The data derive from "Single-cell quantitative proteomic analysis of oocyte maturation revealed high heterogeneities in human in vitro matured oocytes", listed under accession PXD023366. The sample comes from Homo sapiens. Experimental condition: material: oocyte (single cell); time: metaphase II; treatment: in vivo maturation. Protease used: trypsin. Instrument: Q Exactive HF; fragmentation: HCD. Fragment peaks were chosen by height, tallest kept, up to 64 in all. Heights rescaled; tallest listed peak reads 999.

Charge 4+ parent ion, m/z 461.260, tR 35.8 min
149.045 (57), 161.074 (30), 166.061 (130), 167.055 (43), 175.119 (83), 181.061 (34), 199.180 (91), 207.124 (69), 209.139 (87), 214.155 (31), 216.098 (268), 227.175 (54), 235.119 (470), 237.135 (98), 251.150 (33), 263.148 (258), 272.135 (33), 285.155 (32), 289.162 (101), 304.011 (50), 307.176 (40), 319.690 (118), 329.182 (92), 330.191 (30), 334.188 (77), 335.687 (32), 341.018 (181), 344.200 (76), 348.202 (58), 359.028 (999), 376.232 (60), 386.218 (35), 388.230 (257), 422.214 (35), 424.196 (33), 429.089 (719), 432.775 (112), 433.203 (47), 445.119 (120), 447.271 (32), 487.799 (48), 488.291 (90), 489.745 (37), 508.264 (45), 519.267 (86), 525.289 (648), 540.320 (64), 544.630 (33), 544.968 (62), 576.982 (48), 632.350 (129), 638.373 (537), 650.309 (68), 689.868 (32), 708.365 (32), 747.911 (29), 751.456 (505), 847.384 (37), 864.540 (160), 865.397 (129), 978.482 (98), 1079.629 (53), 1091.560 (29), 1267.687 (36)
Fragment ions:
y1 +R 175.119
y2 +N 289.162
y3 +V 388.230
y4 +H 525.289
y4(2+) 263.148
y5 +I 638.373
y5(2+) 319.690
y6 +L 751.456
y6(2+) 376.232
y7 +I 864.540
y7(2+) 432.775
y9 +SQ 1079.629
y9(2+) 540.320
y11 +GM 1267.687
y13(2+) +VQ 747.911
y14(3+) +H 544.630
y15(3+) +P 576.982
b3 +IPH 348.202
b4 +V 447.271
b6 +QG 632.350
b9 +MSQ 978.482
b9(2+) 489.745
b10 +I 1091.560
y2-NH3 272.135
y4-NH3 508.264
y8-NH3(2+) 488.291
y12-NH3(2+) 689.868
b3-H2O 330.191
internal IL-CO 199.180
internal PH-CO 207.124
internal HV-CO 209.139
internal SQ 216.098
internal IL 227.175
internal PH 235.119
internal HV 237.135
internal IH 251.150
internal VQG 285.155
internal SQI 329.182
internal PHV 334.188
internal HVQG 422.214
internal PHVQG 519.267
internal PHVQGM 650.309
y14(3+) isotope 544.968
Possible peptides: {"IPHVQGMSQILIHVNR": 0.99}
Mods: none
Formula: C81H136N26O21S
Theoretical neutral mass: 1841.0094 Da
Matched intensity: 65%
Backbone bonds with an ion: 14 of 15
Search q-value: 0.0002
From protein: KH domain-containing protein 3 (KHDC3L, Q587J8)
Residues: 63-78
Protein's organism: Homo sapiens
Precursor neutral mass: 1841.011 Da
Residues the ladder does not order: S8-Q9